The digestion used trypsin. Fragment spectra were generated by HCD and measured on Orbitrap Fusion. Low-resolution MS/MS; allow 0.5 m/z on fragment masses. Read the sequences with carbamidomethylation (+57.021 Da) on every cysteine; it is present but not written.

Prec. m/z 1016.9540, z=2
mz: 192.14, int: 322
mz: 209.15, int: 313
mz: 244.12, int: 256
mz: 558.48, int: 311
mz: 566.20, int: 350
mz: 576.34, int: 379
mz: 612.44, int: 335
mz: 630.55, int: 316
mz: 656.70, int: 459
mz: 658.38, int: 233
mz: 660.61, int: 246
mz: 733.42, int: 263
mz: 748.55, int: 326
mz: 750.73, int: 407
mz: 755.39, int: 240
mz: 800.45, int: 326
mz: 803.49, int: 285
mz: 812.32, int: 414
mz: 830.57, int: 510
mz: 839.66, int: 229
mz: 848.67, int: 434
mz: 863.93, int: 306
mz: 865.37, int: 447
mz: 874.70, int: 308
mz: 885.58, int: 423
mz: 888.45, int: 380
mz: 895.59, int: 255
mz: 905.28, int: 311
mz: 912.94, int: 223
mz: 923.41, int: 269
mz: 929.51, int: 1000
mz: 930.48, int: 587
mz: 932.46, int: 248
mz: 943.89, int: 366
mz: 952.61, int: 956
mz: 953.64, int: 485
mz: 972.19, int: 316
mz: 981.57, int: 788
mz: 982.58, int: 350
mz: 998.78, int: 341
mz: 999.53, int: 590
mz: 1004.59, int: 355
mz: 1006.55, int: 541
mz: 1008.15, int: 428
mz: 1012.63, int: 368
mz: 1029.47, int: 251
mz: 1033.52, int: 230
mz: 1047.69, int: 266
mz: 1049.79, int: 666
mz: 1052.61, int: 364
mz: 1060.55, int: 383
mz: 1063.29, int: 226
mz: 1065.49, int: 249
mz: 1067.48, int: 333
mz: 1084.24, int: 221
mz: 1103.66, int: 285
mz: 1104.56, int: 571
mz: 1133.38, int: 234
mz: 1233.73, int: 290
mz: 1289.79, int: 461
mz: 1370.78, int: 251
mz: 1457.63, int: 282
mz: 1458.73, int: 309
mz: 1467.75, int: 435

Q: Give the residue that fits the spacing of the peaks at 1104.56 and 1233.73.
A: For a gap of 129.17, the match is glutamate (E), with residue mass 129.04.

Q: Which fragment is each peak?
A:
| m/z | ion |
|---|---|
| 209.15 | b2 |
| 566.20 | b5 |
| 576.34 | y5 |
| 658.38 | y6-NH3 |
| 800.45 | b7 |
| 803.49 | y7 |
| 830.57 | b15²⁺ |
| 912.94 | y16²⁺ |
| 929.51 | b8 |
| 930.48 | b8 13C |
| 981.57 | y17²⁺ |
| 1008.15 | precursor-H2O²⁺ |
| 1029.47 | y9-H2O |
| 1047.69 | y9 |
| 1104.56 | y10 |
| 1233.73 | y11 |
| 1370.78 | y12 |
| 1457.63 | b13 |
| 1458.73 | b13 13C |
| 1467.75 | y13 |

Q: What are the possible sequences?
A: AHQDNPHEGEDQVSDQVK
Confidence: 99%

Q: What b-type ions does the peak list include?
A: b2, b5, b7, b8, b13 and b15.

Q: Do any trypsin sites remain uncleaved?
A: No site was missed.

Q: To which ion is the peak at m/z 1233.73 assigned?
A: The signal at m/z 1233.73 is annotated y11: the last 11 residues (EGEDQVSDQVK), charge 1+.